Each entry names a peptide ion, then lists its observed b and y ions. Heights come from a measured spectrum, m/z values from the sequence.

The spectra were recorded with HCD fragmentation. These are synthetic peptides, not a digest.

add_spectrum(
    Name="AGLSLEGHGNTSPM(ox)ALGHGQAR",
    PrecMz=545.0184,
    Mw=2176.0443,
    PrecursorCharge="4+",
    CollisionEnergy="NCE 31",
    mz=np.array([129.066,175.119,242.150,246.156,284.651,313.162,329.182,351.847,369.704,380.857,383.198,405.222,431.236,478.740,517.248,519.254,527.267,536.255,568.295,570.783,579.269,611.297,616.964,621.306,625.316,628.330,645.974,678.328,683.669,702.676,706.839,738.401,775.368,803.879,805.386,809.438,868.400,1053.511,1053.526]),
    rel=np.array([84,33,100,10,60,64,62,31,48,9,11,24,95,13,104,12,327,163,105,44,201,27,332,31,427,15,1000,47,161,260,107,77,37,41,14,69,32,40,40]),
    ion=["b2","y1","b3","y2","y5++","y6++","b4","y10+++","y7++","y11+++","b8++","y8++","y4","y9++","y15+++","b11++","y10++","y16+++","y5","y11++","y17+++","b13++","y18+++","y12++","y6","b7","y19+++","y13++","y20+++","y21+++","y14++","y7","y15++","y16++","b17++","y8","y17++","y21++","y10"]
)

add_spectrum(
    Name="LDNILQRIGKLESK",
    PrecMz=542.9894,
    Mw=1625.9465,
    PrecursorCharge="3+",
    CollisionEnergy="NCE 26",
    mz=np.array([147.113,229.118,234.145,302.687,331.198,343.161,363.187,427.248,456.245,465.790,476.271,483.790,512.301,529.819,569.329,586.362,604.366,632.890,642.904,661.388,697.412,699.925,740.928,757.438,774.472,853.489,966.573,1023.595]),
    rel=np.array([67,461,344,5,16,274,15,55,111,89,29,14,9,277,27,995,15,15,231,69,301,1000,27,760,19,10,7,5]),
    ion=["y1","b2","y2","y5++","y6++","b3","y3","b7++","b4","y8++","y4","b8++","b9++","y9++","b5","y10++","y5","b11++","y11++","y6","b12++","y12++","b13++","y13++","y7","b7","b8","b9"]
)

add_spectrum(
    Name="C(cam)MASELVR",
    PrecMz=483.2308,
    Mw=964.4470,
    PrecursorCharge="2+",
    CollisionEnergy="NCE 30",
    mz=np.array([175.119,274.187,292.078,363.116,387.271,450.148,516.314,603.346,674.383,805.424]),
    rel=np.array([90,26,143,104,76,3,78,370,1000,164]),
    ion=["y1","y2","b2","b3","y3","b4","y4","y5","y6","y7"]
)

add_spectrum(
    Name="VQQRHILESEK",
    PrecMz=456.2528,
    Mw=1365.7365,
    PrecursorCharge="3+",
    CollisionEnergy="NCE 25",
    mz=np.array([147.113,228.134,325.180,363.187,381.722,428.232,438.264,492.230,502.785,546.301,570.312,605.314,610.823,634.341,649.353,718.398]),
    rel=np.array([648,181,514,115,514,94,149,203,278,161,1000,649,662,441,430,164]),
    ion=["y1","b2","b5++","y3","b6++","y7++","b7++","y4","b8++","b9++","y9++","y5","b10++","y10++","b5","y6"]
)

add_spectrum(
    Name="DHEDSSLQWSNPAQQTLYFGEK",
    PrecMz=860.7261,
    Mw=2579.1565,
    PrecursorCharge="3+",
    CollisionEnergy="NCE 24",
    mz=np.array([147.113,249.085,253.093,276.155,333.177,382.136,392.659,456.688,480.245,493.253,497.163,549.728,557.282,584.195,593.244,641.327,643.309,650.265,671.227,698.349,698.792,734.310,741.865,756.393,784.311,798.340,834.904,857.440,862.369,898.934,912.369,912.893,985.499,1050.967,1098.449,1113.557,1184.595,1185.481,1217.533,1281.647,1299.524,1395.690,1467.614,1482.722,1595.672,1668.802]),
    rel=np.array([47,14,63,19,232,36,55,85,269,10,39,155,47,45,70,1000,261,50,96,189,53,34,33,141,173,34,139,285,59,16,838,46,261,21,185,288,119,116,10,577,319,129,38,93,23,18]),
    ion=["y1","b4++","b2","y2","y3","b3","b7++","b8++","y4","y8++","b4","b9++","y9++","b5","b10++","y11++","y5","b11++","b6","y12++","b12++","b13++","y13++","y6","b7","b14++","y14++","y7","b15++","y15++","b8","b16++","y8","b18++","b9","y9","y10","b10","b21++","y11","b11","y12","b13","y13","b14","y14"]
)

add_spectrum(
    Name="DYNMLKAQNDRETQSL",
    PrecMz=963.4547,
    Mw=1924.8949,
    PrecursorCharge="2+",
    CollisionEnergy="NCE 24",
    mz=np.array([393.140,524.181,637.265,645.326,701.868,733.384,767.388,790.362,824.410,836.397,854.391,897.907,905.941,1090.512,1161.549,1289.644]),
    rel=np.array([474,427,398,230,254,363,285,130,265,270,780,542,1000,191,729,368]),
    ion=["b3","b4","b5","y11++","y12++","y6","y13++","b13++","y14++","b7","b14++","b15++","y15++","y9","y10","y11"]
)

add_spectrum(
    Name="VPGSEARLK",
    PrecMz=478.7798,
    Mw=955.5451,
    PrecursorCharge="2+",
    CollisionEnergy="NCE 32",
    mz=np.array([147.113,197.128,244.171,254.150,260.197,341.182,349.185,352.208,380.719,416.298,429.246,487.335,616.378,703.410,760.431,857.484]),
    rel=np.array([35,30,6,4,5,4,2,10,25,7,1000,33,24,59,244,88]),
    ion=["y1","b2","y4++","b3","y2","b4","b7++","y6++","y7++","y3","y8++","y4","y5","y6","y7","y8"]
)

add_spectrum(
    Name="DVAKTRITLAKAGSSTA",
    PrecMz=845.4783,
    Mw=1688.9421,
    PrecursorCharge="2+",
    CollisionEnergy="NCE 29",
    mz=np.array([191.103,215.103,493.225,599.369,621.320,634.888,663.399,671.383,692.357,706.915,738.431,750.431,784.468,787.965,800.954,998.599,1019.573,1069.636,1197.731,1268.769]),
    rel=np.array([114,170,283,306,332,938,357,194,279,455,254,570,181,562,1000,399,113,646,552,189]),
    ion=["y2","b2","y6","b11++","y7","b12++","b13++","b6","y8","b14++","y15++","b15++","b7","y16++","b16++","b9","y11","b10","b11","b12"]
)

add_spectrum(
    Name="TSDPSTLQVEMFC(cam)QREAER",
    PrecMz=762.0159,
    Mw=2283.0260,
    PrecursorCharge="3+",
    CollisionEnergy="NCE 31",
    mz=np.array([175.119,189.087,304.114,375.199,401.167,474.719,504.241,548.254,589.246,613.774,678.295,702.330,727.829,791.859,848.401,898.925,942.441,990.967,1048.480,1091.996]),
    rel=np.array([82,58,54,22,10,15,13,15,12,80,131,11,217,367,287,257,372,1000,196,47]),
    ion=["y1","b2","b3","y3","b4","y7++","y4","y8++","b6","y9++","y10++","b7","y11++","y12++","y13++","y14++","y15++","y16++","y17++","y18++"]
)

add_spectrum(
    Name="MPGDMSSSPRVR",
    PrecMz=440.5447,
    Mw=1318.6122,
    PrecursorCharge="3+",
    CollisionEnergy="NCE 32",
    mz=np.array([175.119,229.101,264.174,274.187,307.690,351.206,394.722,401.149,460.243,517.756,546.267,594.793,614.373,701.405,788.437,919.478,1091.526]),
    rel=np.array([138,12,24,15,13,30,90,17,521,184,1000,808,14,23,29,11,10]),
    ion=["y1","b2","y4++","y2","y5++","y6++","y7++","b4","y8++","y9++","y10++","y11++","y5","y6","y7","y8","y10"]
)

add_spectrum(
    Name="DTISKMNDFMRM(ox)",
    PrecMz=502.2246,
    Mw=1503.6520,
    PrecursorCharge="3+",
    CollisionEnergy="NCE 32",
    mz=np.array([166.053,217.082,322.154,453.195,544.738,588.254,600.263,644.796,829.333,960.374]),
    rel=np.array([1000,215,151,221,127,632,249,135,316,515]),
    ion=["y1","b2","y2","y3","y8++","y9++","y4","y10++","y6","y7"]
)

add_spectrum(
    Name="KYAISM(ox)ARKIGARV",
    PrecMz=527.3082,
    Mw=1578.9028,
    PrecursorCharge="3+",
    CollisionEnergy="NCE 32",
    mz=np.array([118.086,292.166,402.246,435.785,552.819,609.361,644.880,726.411,731.919]),
    rel=np.array([15,50,17,18,130,160,1000,904,37]),
    ion=["y1","b2","y4","y8++","y10++","y11++","y12++","y13++","b13++"]
)

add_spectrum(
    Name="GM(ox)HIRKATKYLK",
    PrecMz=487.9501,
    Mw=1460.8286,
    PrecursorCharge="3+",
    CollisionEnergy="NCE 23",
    mz=np.array([147.113,205.064,260.197,306.158,342.123,362.224,370.205,405.724,455.207,504.322,520.295,560.864,601.827,629.393,652.403,658.369,723.440,851.535]),
    rel=np.array([245,147,49,90,47,68,185,250,54,211,102,205,83,1000,139,699,99,76]),
    ion=["y1","b2","y2","b5++","b3","y6++","b6++","b7++","b4","y8++","b9++","y9++","b10++","y10++","y5","b11++","y6","y7"]
)

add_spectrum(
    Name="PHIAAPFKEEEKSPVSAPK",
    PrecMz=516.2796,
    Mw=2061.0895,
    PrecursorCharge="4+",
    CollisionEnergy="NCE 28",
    mz=np.array([147.113,235.119,244.166,294.169,299.682,343.198,348.203,402.235,419.240,471.766,488.921,490.277,501.303,521.272,524.947,548.626,554.295,560.793,572.305,598.356,600.809,606.984,610.000,625.314,655.686,664.856,685.388,689.362,732.878,734.398,738.391,786.917,822.436,857.954]),
    rel=np.array([210,898,414,119,1000,491,118,317,170,165,388,516,120,105,327,93,92,156,201,710,234,191,639,243,494,221,173,536,235,121,165,294,95,102]),
    ion=["y1","b2","y2","b6++","y6++","y7++","b3","y4","b4","y9++","b13+++","b5","y5","b14+++","y14+++","y15+++","b15+++","b10++","y16+++","y6","y11++","b17+++","y17+++","b11++","y18+++","y12++","y7","b12++","b13++","b7","y13++","y14++","y15++","y16++"]
)